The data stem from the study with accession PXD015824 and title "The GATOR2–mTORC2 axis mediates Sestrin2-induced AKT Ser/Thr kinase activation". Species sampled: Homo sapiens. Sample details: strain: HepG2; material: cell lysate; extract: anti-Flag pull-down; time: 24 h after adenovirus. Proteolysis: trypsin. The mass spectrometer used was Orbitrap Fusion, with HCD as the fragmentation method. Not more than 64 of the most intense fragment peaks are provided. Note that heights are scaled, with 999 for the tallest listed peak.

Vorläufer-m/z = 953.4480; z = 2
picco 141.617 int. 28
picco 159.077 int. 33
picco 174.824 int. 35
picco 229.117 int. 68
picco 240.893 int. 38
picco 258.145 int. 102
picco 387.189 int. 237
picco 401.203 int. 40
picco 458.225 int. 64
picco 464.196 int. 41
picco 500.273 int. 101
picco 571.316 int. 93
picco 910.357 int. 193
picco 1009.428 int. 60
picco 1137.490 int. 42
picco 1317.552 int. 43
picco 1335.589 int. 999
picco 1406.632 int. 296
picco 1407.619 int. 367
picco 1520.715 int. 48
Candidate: SAVEIAPTQVTETDEC(+57.02)R (confidence 0.99)
Modified residues: carbamidomethylation on C16; Monoisotopic mass: 1904.8786 Da; Precursor error: +1.5 ppm; Matched intensity: 77%; Taxon: Homo sapiens
Marked peaks:
ion	m/z
y3	464.196
y7	910.357
y8	1009.428
y9	1137.490
y11	1335.589
y12	1406.632
b2	159.077
b3	258.145
b4	387.189
b5	500.273
b6	571.316
int(QVTE)	458.225